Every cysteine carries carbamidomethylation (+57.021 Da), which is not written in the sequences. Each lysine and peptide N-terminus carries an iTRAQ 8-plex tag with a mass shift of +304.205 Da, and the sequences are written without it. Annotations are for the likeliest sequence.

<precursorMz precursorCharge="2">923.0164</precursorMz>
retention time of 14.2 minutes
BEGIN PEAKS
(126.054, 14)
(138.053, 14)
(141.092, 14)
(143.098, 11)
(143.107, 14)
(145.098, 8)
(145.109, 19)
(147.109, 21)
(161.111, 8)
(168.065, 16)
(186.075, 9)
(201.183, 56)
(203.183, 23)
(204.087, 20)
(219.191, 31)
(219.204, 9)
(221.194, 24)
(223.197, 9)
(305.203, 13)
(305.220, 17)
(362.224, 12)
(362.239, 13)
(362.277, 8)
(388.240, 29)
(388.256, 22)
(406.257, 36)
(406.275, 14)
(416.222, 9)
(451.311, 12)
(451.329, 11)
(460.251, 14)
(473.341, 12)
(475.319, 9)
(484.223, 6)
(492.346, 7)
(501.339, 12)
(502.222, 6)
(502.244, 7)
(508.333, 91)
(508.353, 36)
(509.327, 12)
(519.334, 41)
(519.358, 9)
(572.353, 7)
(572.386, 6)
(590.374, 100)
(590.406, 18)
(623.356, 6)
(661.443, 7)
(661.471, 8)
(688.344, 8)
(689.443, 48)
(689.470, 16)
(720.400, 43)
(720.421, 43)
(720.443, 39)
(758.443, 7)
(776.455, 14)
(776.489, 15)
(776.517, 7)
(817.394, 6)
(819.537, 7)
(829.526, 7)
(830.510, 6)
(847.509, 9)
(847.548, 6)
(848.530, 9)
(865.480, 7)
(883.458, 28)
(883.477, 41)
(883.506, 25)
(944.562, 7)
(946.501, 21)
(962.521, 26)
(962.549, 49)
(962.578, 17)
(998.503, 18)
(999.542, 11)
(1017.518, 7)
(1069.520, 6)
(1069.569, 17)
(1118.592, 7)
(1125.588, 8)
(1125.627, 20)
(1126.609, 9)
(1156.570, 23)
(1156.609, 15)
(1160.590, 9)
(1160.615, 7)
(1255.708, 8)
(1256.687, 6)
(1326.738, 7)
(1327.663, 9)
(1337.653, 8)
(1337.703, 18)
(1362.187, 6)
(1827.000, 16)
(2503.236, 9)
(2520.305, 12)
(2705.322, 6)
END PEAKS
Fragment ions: 451.311 [y1+]; 508.333 [y2+]; 623.356 [y3+]; 720.421 [y4+]; 883.477 [y5+]; 998.503 [y6+]; 1069.520 [y7+]; 1156.570 [y8+]; 720.400 [y11++]; 406.257 [b1+]; 519.334 [b2+]; 590.374 [b3+]; 689.443 [b4+]; 776.489 [b5+]; 847.509 [b6+]; 962.549 [b7+]; 1125.627 [b8+]; 1337.703 [b10+]; 865.480 [y5-H2O+]; 501.339 [b2-H2O+]
Top candidate: TLAVSAN[Deamidated]YPDGK, probability 0.99
Modified residues: deamidation on N7
Precursor error: +2.2 ppm
Intensity explained: 37%
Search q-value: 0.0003

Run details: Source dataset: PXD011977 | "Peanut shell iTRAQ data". The sample under study is from Arachis hypogaea. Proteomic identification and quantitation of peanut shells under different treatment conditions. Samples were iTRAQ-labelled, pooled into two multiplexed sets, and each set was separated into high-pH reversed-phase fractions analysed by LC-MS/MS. Conditions of this sample: run type: fraction series; material: shell; extract: high-pH reversed-phase peptide fraction; itraq channels: mixed treatment conditions. Cleavage enzyme: trypsin. Spectra were acquired on TripleTOF 5600.